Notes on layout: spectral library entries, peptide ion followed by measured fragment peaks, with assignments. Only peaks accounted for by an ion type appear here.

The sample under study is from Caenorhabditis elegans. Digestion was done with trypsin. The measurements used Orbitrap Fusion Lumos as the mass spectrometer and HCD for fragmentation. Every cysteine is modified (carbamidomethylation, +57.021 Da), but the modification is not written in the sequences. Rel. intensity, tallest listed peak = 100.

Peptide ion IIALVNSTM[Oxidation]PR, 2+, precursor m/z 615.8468
1) 175.119 = 10 <y1>
2) 199.181 = 100 <a2>
3) 227.176 = 66 <b2>
4) 272.171 = 19 <y2>
5) 284.197 = 13 <int ALV>
6) 298.214 = 82 <b3>
7) 383.304 = 13 <a4>
8) 397.281 = 9 <int IALV>
9) 411.299 = 10 <b4>
10) 419.209 = 8 <y3>
11) 520.254 = 11 <y4>
12) 543.291 = 11 <y5-CH4SO>
13) 607.296 = 22 <y5>
14) 657.333 = 58 <y6-CH4SO>
15) 721.334 = 94 <y6>
16) 756.403 = 53 <y7-CH4SO>
17) 820.401 = 66 <y7>
18) 869.491 = 33 <y8-CH4SO>
19) 933.485 = 32 <y8>
20) 940.524 = 85 <y9-CH4SO>
21) 1004.522 = 94 <y9>
Match probability: 99%

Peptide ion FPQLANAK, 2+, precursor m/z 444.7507
1) 120.081 = 41 <Imm-F>
2) 129.102 = 16 <y1-H2O>
3) 130.086 = 9 <y1-NH3>
4) 147.113 = 19 <y1>
5) 158.092 = 4 <int AN-CO>
6) 186.088 = 6 <int AN>
7) 198.125 = 9 <int PQ-CO>
8) 200.141 = 3 <y2-H2O>
9) 201.124 = 6 <y2-NH3>
10) 214.157 = 3 <int QL-CO>
11) 217.135 = 16 <a2>
12) 218.151 = 10 <y2>
13) 226.119 = 35 <int PQ>
14) 242.152 = 4 <int QL>
15) 245.130 = 8 <b2>
16) 299.174 = 5 <int LAN>
17) 313.189 = 3 <int QLA>
18) 315.167 = 6 <y3-NH3>
19) 332.195 = 16 <y3>
20) 339.205 = 10 <int PQL>
21) 355.178 = 4 <b3-H2O>
22) 362.705 = 34 <y7-NH3++>
23) 370.211 = 4 <int LANA>
24) 371.218 = 100 <y7++>
25) 373.188 = 3 <b3>
26) 386.205 = 4 <y4-NH3>
27) 403.232 = 34 <y4>
28) 436.236 = 3 <precursor-NH3++>
29) 486.270 = 4 <b4>
30) 516.317 = 70 <y5>
31) 524.284 = 5 <int PQLAN>
32) 595.320 = 5 <int PQLANA>
33) 627.352 = 40 <y6-NH3>
34) 644.376 = 52 <y6>
35) 724.407 = 5 <y7-NH3>
36) 741.429 = 27 <y7>
Match probability: 99%

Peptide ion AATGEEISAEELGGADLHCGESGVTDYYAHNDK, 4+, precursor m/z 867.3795
1) 115.087 = 7 <a2>
2) 129.102 = 12 <y1-H2O>
3) 136.076 = 8 <Imm-Y>
4) 143.081 = 10 <b2>
5) 159.077 = 19 <int TG>
6) 187.072 = 12 <int GE>
7) 201.088 = 14 <int AE>
8) 241.083 = 7 <int EE-H2O>
9) 244.132 = 9 <b3>
10) 259.093 = 31 <int EE>
11) 288.121 = 27 <int TGE>
12) 316.115 = 19 <int GEE>
13) 330.129 = 11 <int AEE>
14) 376.186 = 14 <y3>
15) 417.164 = 34 <int TGEE>
16) 430.193 = 7 <b5>
17) 513.243 = 28 <y4>
18) 541.228 = 10 <b6-H2O>
19) 559.237 = 20 <b6>
20) 563.747 = 8 <y9++>
21) 584.283 = 28 <y5>
22) 654.314 = 10 <b7-H2O>
23) 672.308 = 9 <b7>
24) 747.345 = 26 <y6>
25) 812.387 = 8 <b9-H2O>
26) 910.406 = 28 <y7>
27) 926.878 = 13 <y16++>
28) 927.387 = 19 <y16++ isotope>
29) 983.436 = 20 <y17++>
30) 1025.437 = 23 <y8>
31) 1104.963 = 20 <y20++>
32) 1124.488 = 11 <y21-H2O++>
33) 1126.483 = 45 <y9>
34) 1133.479 = 100 <y21++>
35) 1181.512 = 11 <y22-NH3++>
36) 1190.020 = 36 <y22++>
37) 1245.535 = 14 <y23-H2O++>
38) 1319.062 = 17 <y24++>
39) 1354.576 = 14 <y25++>
40) 1369.616 = 11 <y12>
41) 1398.106 = 12 <y26++>
42) 1715.710 = 18 <y15>
Match probability: 99%